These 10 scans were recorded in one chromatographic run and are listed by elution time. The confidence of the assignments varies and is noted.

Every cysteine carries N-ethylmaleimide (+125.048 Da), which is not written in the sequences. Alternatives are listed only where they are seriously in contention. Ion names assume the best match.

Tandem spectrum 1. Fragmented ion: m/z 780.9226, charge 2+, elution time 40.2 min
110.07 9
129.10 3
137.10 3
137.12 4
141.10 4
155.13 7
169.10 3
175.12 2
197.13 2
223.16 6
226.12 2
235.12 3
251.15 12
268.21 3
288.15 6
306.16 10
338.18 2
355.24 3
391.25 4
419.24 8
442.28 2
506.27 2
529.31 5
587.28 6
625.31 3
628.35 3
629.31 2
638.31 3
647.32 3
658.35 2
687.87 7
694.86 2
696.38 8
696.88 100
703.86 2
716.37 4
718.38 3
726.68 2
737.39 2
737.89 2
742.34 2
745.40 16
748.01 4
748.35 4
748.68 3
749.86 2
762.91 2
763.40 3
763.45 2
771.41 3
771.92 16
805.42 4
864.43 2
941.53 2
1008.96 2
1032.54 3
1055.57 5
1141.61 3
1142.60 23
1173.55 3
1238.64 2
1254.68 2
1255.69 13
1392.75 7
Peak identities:
- y1 +K[+8.0142], 155.13
- y2 +I, 268.21
- y3 +S, 355.24
- y4 +S, 442.28
- y5 +S, 529.31
- y6 +E, 658.35
- y7 +F, 805.42
- y8 +K[+8.0142], 941.53
- y9 +N, 1055.57
- y10 +S, 1142.60
- y11 +L, 1255.69
- y11 2+, 628.35
- y12 +H, 1392.75
- y12 2+, 696.88
- y13 2+ +P, 745.40
- b2 +AP, 169.10
- b3 +H, 306.16
- b4 +L, 419.24
- b5 +S, 506.27
- b9, 1032.54
- b12 2+ +SSS, 647.32
- b13 2+ +I, 703.86
- y1-H2O, 137.12
- y12-H2O 2+, 687.87
- b3-H2O, 288.15
- b12-H2O 2+, 638.31
- b13-H2O 2+, 694.86
- a2, 141.10
- a4, 391.25
- precursor-H2O 2+, 771.92
- internal HL-CO, 223.16
- internal PH, 235.12
- internal HL, 251.15
- internal HLS, 338.18
- immonium H, 110.07
ID: APHLSNK[+8.0142]FESSSIK[+8.0142]
Conf.: near certain, 99%
Monoisotopic mass: 1559.8279 Da | Order not fixed by the main ion series: none

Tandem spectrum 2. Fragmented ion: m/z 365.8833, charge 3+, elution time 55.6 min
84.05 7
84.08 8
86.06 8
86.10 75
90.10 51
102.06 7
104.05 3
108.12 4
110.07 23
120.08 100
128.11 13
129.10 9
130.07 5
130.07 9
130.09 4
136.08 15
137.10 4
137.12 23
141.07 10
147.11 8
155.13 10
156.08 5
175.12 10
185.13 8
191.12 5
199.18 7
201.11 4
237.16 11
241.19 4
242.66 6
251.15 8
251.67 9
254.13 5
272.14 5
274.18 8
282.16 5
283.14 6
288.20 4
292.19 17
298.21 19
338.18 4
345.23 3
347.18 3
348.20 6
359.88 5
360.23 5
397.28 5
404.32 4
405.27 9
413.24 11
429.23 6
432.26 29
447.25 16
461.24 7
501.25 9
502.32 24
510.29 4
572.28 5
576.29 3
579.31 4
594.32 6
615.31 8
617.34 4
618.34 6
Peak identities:
- y1 +K[+8.0142], 155.13
- y2 +H, 292.19
- y3 +L, 405.27
- y4 +P, 502.32
- y4 2+, 251.67
- b3 +K[+8.0142]YF, 447.25
- b4 +F, 594.32
- y1-H2O, 137.12
- y2-H2O, 274.18
- precursor-H2O 3+, 359.88
- internal LH, 251.15
- internal PLH, 348.20
- immonium L/I, 86.10
- immonium H, 110.07
- immonium F, 120.08
- immonium Y, 136.08
ID: K[+8.0142]YFFPLHK[+8.0142]
Conf.: near certain, 98%
Monoisotopic mass: 1094.6248 Da | Order not fixed by the main ion series: K1-F3

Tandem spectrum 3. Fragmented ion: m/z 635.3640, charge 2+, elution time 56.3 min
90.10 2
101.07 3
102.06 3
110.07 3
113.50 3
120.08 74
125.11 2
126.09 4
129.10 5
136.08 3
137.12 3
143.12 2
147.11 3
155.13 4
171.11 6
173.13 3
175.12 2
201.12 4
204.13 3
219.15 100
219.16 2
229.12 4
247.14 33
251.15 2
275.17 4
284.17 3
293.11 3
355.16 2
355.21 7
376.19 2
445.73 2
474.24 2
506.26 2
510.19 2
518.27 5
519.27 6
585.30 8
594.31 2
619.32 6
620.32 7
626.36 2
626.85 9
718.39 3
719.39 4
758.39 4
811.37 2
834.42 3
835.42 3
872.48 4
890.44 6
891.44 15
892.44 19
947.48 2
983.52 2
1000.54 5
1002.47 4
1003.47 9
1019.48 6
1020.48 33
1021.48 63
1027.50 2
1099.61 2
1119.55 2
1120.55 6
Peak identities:
- y1 +K, 147.11
- y2 +G, 204.13
- y3 +A, 275.17
- y8, 872.48
- y9 +Q, 1000.54
- y10 +V, 1099.61
- b1 +[+42.0106]-K, 171.11
- y1-H2O, 129.10
- y9-NH3, 983.52
- a1, 143.12
- precursor-H2O 2+, 626.36
- precursor-NH3 2+, 626.85
- immonium Q, 101.07
- immonium E, 102.06
ID: [+42.0106]-KVQLENIQAGK
Conf.: long shot, 25%
Also possible: K[+42.0106]VQLENIQAGK [long shot, 15%]
The site of the modification is ambiguous.

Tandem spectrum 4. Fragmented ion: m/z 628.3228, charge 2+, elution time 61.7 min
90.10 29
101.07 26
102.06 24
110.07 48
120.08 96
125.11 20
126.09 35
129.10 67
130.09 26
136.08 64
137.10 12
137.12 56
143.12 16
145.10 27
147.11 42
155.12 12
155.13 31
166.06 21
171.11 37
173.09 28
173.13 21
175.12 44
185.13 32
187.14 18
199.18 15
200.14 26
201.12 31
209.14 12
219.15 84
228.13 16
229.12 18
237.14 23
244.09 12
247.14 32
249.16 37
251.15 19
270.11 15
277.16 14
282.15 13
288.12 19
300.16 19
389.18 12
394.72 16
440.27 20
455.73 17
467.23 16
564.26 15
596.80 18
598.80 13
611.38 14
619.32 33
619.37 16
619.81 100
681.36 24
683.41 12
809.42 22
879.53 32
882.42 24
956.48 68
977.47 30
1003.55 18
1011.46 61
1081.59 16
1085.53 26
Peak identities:
- y1 +R, 175.12
- y3 +YE, 467.23
- y5 +TI, 681.36
- y6 +Q, 809.42
- y7 +F, 956.48
- y8 +E, 1085.53
- b1 +[+42.0106]-K, 171.11
- b2 +E, 300.16
- b2-H2O, 282.15
- a1, 143.12
- precursor-H2O 2+, 619.32
- precursor-NH3 2+, 619.81
- immonium Q, 101.07
- immonium E, 102.06
- immonium F, 120.08
- immonium Y, 136.08
ID: [+42.0106]-KEFQTIYER
Conf.: likely, 80%

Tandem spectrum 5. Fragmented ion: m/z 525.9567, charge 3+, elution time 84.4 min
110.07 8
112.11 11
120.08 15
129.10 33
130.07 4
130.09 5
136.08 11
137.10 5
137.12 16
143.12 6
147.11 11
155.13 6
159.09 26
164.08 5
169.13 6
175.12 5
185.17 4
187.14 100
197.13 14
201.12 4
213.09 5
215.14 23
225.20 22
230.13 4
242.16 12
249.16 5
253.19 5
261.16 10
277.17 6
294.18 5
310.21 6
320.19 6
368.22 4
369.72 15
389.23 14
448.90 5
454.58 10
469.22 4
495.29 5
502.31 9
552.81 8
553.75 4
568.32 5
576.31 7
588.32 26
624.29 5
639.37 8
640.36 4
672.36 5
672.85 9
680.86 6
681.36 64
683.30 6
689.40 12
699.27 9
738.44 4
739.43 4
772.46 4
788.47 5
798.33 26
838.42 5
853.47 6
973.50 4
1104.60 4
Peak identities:
- y1 +K[+8.0142], 155.13
- y2 +S, 242.16
- y3 +F, 389.23
- y4 +I, 502.31
- y5 +H, 639.37
- y5 2+, 320.19
- y6 +V, 738.44
- y6 2+, 369.72
- y7 +D, 853.47
- y8 2+ +K[+8.0142], 495.29
- y9 +D, 1104.60
- y9 2+, 552.81
- y10 2+ +A, 588.32
- y11 2+ +W, 681.36
- y11 3+, 454.58
- b2 +TL, 215.14
- b7, 838.42
- y1-H2O, 137.12
- y11-H2O 2+, 672.36
- y11-NH3 2+, 672.85
- b2-H2O, 197.13
- a2, 187.14
- immonium H, 110.07
- immonium F, 120.08
- immonium W, 159.09
ID: TLWADK[+8.0142]DVHIFSK[+8.0142]
Conf.: near certain, 99%
Monoisotopic mass: 1574.8428 Da | Order not fixed by the main ion series: T1-L2

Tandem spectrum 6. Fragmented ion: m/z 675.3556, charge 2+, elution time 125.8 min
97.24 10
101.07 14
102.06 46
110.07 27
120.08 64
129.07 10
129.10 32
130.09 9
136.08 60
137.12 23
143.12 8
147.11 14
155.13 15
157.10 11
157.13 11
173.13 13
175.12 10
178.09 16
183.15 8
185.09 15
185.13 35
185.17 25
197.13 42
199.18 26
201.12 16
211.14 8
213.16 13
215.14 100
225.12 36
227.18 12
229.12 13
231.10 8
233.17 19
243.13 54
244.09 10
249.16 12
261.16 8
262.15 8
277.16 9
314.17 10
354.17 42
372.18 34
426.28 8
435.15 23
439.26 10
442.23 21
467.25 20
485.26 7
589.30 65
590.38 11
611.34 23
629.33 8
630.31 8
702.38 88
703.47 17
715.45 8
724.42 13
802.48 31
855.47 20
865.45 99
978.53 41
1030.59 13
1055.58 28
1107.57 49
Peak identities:
- y1 +R[+10.0083], 185.13
- y2 +E, 314.17
- y3 +Q, 442.23
- y4 +F, 589.30
- y5 +L, 702.38
- y6 +Y, 865.45
- y7 +L, 978.53
- y8 +E, 1107.57
- b2 +EI, 243.13
- b3 +E, 372.18
- b4 +L, 485.26
- b2-H2O, 225.12
- b3-H2O, 354.17
- b4-H2O, 467.25
- b5-H2O, 630.31
- a1, 102.06
- a2, 215.14
- internal LF-CO, 233.17
- internal LY-CO, 249.16
- internal LF, 261.16
- internal LY, 277.16
- immonium Q, 101.07
- immonium F, 120.08
- immonium Y, 136.08
ID: EIELYLFQER[+10.0083]
Conf.: near certain, 99%
Monoisotopic mass: 1348.6902 Da | Taxon: Drosophila melanogaster | Order not fixed by the main ion series: E1-I2

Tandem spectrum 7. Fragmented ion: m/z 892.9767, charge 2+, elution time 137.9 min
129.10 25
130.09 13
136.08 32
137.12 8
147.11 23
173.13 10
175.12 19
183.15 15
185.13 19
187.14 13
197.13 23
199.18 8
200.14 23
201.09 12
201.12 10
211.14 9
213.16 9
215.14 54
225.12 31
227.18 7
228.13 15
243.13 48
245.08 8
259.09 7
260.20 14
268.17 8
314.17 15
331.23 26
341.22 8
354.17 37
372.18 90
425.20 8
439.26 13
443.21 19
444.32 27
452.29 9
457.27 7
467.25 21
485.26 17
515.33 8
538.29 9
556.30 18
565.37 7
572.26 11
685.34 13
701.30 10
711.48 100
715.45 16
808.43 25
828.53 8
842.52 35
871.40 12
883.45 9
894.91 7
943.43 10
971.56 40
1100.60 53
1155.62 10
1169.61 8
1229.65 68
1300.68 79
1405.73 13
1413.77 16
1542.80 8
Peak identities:
- y1 +K, 147.11
- y2 +L, 260.20
- y3 +A, 331.23
- y4 +I, 444.32
- y7 +PGI, 711.48
- y8 +M, 842.52
- y9 +E, 971.56
- y10 +Q[+0.9840], 1100.60
- y11 +E, 1229.65
- y12 +A, 1300.68
- y13 +I, 1413.77
- y14 +E, 1542.80
- b2 +EI, 243.13
- b3 +E, 372.18
- b4 +I, 485.26
- b5 +A, 556.30
- b6 +E, 685.34
- b8 +Q[+0.9840]E, 943.43
- y1-H2O, 129.10
- y1-NH3, 130.09
- b2-H2O, 225.12
- b3-H2O, 354.17
- b4-H2O, 467.25
- b5-H2O, 538.29
- a2, 215.14
- a4, 457.27
- internal IA, 185.13
- internal II-CO, 199.18
- internal AE, 201.09
- internal II, 227.18
- internal EQ[+0.9840], 259.09
- internal PGI, 268.17
- internal EIA, 314.17
- internal EIAE, 443.21
- internal PGIIA, 452.29
- internal PGIIAL, 565.37
ID: EIEIAEQ[+0.9840]EMPGIIALK
Conf.: near certain, 99%
Monoisotopic mass: 1783.9278 Da | Taxon: Drosophila melanogaster | Order not fixed by the main ion series: E1-I2, P10-I12

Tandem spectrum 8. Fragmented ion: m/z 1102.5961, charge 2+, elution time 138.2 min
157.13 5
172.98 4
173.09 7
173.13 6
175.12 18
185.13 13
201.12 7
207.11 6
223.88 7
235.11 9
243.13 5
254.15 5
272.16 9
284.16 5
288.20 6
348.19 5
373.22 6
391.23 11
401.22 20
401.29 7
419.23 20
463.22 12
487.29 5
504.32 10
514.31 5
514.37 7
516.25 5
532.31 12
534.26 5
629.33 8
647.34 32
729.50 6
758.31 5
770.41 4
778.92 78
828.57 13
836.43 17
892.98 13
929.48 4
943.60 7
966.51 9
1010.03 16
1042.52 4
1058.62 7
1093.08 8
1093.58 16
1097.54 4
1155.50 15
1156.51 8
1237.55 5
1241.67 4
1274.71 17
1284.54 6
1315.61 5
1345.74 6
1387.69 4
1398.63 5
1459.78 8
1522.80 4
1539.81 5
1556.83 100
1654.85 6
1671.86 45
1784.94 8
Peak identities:
- y1 +R, 175.12
- y2 +I, 288.20
- y3 +L, 401.29
- y4 +L, 514.37
- y6 +SK, 729.50
- y7 +V, 828.57
- y8 +D, 943.60
- y9 +D, 1058.62
- y11 +SE, 1274.71
- y12 +A, 1345.74
- y13 +N, 1459.78
- y14 +P, 1556.83
- y14 2+, 778.92
- y15 +D, 1671.86
- y15 2+, 836.43
- y16 +I, 1784.94
- y16 2+, 892.98
- y17 2+ +F, 966.51
- y18 2+ +S, 1010.03
- b2 +LA, 185.13
- b3 +S, 272.16
- b4 +F, 419.23
- b5 +I, 532.31
- b6 +D, 647.34
- b9 +PNA, 929.48
- y14-NH3, 1539.81
- y14-NH3 2+, 770.41
- y15-NH3, 1654.85
- b3-H2O, 254.15
- b4-H2O, 401.22
- b5-H2O, 514.31
- b6-H2O, 629.33
- a2, 157.13
- a4, 391.23
- a5, 504.32
- precursor-H2O 2+, 1093.08
- precursor-NH3 2+, 1093.58
- internal SF-CO, 207.11
- internal SF, 235.11
- internal SFI, 348.19
- internal SFID, 463.22
ID: LASFIDPNASEDDVSKLLIR via the M+1 peak
Conf.: very likely, 90%
Monoisotopic mass: 2202.1532 Da | Taxon: Drosophila melanogaster | Order not fixed by the main ion series: L1-A2, S10-E11, S15-K16

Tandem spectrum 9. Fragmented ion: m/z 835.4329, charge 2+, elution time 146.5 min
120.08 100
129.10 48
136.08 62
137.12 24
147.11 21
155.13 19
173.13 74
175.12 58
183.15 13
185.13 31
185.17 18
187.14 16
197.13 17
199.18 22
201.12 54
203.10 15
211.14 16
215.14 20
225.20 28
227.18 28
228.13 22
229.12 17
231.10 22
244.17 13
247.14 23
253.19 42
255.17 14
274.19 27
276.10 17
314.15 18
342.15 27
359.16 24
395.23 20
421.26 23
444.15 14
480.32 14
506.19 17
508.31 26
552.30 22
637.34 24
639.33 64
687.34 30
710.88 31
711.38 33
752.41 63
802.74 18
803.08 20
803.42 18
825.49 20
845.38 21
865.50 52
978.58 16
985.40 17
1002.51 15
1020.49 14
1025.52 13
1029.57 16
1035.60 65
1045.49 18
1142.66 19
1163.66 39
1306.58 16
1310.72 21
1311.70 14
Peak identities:
- y1 +R, 175.12
- y2 +V, 274.19
- y3 +F, 421.26
- y4 +M, 552.30
- y5 +S, 639.33
- y6 +L, 752.41
- y7 +L, 865.50
- y8 +L, 978.58
- y9 +G, 1035.60
- y10 +Q, 1163.66
- b2 +TE, 231.10
- b3 +Q, 359.16
- b4 +M[+15.9949], 506.19
- y12-H2O 2+, 710.88
- y12-NH3 2+, 711.38
- a2, 203.10
- immonium F, 120.08
ID: TEQM[+15.9949]QGLLLSMFVR via the M+1 peak
Conf.: near certain, 99%
Monoisotopic mass: 1667.8375 Da | Taxon: Drosophila melanogaster | Order not fixed by the main ion series: T1-E2

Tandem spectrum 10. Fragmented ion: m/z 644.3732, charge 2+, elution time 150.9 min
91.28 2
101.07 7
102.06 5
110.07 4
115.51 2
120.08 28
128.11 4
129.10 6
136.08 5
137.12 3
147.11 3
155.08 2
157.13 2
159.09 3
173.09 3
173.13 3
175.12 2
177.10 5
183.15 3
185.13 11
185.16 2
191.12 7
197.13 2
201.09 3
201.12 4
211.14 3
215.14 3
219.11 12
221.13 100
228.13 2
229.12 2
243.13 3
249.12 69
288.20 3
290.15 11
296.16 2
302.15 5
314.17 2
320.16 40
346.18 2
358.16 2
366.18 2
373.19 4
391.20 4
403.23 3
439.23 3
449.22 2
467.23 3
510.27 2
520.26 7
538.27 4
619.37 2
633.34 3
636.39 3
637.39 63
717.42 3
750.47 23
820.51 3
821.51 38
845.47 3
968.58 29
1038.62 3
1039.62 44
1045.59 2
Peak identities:
- y1 +R[+10.0083], 185.13
- y2 +E, 314.17
- y5 +PIL, 637.39
- y6 +L, 750.47
- y7 +A, 821.51
- y8 +F, 968.58
- y9 +A, 1039.62
- b2 +TF, 249.12
- b3 +A, 320.16
- b4 +F, 467.23
- b5 +A, 538.27
- y2-H2O, 296.16
- b3-H2O, 302.15
- b4-H2O, 449.22
- b5-H2O, 520.26
- b6-H2O, 633.34
- a2, 221.13
- a4, 439.23
- a5, 510.27
- internal LP-CO, 183.15
- internal FA-CO, 191.12
- internal LP, 211.14
- internal LE-CO, 215.14
- internal FA, 219.11
- internal LE, 243.13
- internal AFA, 290.15
- internal FAF, 366.18
- internal AFAL, 403.23
- immonium E, 102.06
- immonium F, 120.08
ID: TFAFALPILER[+10.0083]
Conf.: near certain, 99%
Monoisotopic mass: 1286.7262 Da | Taxon: Drosophila melanogaster | Order not fixed by the main ion series: T1-F2, P7-L9

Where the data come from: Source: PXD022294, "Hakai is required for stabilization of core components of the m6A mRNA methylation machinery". The sample originates from Drosophila melanogaster. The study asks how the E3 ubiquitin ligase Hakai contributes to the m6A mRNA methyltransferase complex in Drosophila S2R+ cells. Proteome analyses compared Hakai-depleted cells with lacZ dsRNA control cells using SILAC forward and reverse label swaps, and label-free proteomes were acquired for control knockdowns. Recorded for this sample: strain: S2R+; material: cells; silac mix: Hakai knockdown (heavy) vs lacZ control knockdown (light), forward. Peptides were generated by digestion with trypsin. Spectra were acquired by HCD fragmentation; the instrument was Q Exactive Plus.